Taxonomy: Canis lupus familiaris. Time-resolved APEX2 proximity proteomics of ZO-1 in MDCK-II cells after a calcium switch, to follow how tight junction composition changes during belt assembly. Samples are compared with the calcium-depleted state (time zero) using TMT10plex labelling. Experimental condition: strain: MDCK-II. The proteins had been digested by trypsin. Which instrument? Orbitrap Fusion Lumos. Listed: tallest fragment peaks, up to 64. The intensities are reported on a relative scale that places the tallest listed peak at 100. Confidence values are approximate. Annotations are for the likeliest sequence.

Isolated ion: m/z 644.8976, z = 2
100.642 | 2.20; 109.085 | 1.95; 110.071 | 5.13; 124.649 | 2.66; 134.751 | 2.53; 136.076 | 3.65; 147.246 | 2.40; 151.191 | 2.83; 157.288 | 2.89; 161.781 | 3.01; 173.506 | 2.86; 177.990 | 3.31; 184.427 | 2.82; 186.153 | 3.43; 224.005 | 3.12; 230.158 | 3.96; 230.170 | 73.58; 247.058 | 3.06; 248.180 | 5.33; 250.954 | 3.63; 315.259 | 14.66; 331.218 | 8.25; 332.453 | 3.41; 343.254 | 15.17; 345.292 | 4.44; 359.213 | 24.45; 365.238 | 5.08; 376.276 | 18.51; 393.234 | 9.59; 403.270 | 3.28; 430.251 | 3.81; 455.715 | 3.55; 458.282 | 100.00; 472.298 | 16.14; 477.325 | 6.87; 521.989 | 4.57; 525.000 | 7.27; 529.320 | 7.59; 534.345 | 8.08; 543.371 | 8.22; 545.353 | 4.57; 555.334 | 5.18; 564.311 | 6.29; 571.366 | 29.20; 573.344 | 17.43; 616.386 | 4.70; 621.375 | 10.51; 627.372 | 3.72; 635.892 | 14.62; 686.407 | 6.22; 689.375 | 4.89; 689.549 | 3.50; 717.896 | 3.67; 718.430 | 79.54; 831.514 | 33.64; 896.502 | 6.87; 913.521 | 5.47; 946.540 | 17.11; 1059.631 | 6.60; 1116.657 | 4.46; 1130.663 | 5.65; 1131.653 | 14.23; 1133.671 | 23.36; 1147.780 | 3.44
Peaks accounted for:
y1 +K[TMT6plex] 376.276
y2 +T 477.325
y3 +G 534.345
y4 +S 621.375
y5 +P 718.430
y6 +L 831.514
y7 +D 946.540
b1 +[TMT6plex]-L 343.254
b2 +D 458.282
b3 +L 571.366
b7 913.521
a1 315.259
a3 543.371
parent-H2O(2+) 635.892
whole tag 230.170
Proposed peptide: [TMT6plex]-LDLPSGTK[TMT6plex] (0.99)
Modified residues: a TMT 6/10/11-plex tag on the N-terminus and a TMT 6/10/11-plex tag on K8 | Elemental formula: C52[13C]8H103N11[15N]2O17 | Calculated mass: 1287.7804 Da | Error: +0.2 ppm | Share of listed intensity explained: 60% | Bond coverage: 7 of 7 | Organism: Canis lupus | Precursor neutral mass: 1287.781 Da